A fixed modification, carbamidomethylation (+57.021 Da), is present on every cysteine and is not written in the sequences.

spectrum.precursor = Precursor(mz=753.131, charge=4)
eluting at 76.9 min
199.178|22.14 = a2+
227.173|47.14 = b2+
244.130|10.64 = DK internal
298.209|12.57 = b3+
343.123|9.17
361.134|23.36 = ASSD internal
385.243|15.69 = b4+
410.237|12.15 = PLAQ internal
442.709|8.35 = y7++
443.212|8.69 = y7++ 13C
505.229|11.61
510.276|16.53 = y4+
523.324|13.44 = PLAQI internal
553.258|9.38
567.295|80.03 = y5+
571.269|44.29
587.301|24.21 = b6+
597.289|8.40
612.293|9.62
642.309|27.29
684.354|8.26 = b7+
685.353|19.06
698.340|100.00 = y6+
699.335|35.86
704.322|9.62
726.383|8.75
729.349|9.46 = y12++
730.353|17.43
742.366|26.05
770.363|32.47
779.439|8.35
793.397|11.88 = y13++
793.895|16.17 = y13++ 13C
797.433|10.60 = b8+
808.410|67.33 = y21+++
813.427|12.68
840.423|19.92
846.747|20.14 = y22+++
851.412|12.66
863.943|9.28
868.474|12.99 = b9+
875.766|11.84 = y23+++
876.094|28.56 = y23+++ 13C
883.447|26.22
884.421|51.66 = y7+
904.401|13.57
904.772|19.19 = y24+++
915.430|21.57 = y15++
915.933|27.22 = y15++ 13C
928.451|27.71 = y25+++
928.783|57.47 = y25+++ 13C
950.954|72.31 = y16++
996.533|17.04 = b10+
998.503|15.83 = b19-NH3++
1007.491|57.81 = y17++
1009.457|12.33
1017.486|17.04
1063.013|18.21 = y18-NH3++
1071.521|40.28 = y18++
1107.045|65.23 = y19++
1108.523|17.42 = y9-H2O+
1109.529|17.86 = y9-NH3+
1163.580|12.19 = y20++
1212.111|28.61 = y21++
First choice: LLASSDPLAQIAEDKPYAELWMGTHPR
Confidence: high
Mods: none
Share of listed intensity explained: 74%
Backbone bonds with an ion: 17 of 26
Observed mass: 3008.495 Da
Order not shown by the fragments: E13-D14, P16-L20, T24-R27

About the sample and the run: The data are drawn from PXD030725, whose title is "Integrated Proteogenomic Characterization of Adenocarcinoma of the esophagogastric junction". This one is from Homo sapiens. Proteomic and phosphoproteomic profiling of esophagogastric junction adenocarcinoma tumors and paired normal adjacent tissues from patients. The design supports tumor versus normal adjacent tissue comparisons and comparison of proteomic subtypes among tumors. Recorded for this sample: material: esophagogastric junction tissue. The peptides come from proteins digested with trypsin. Instrument of acquisition: autoflex.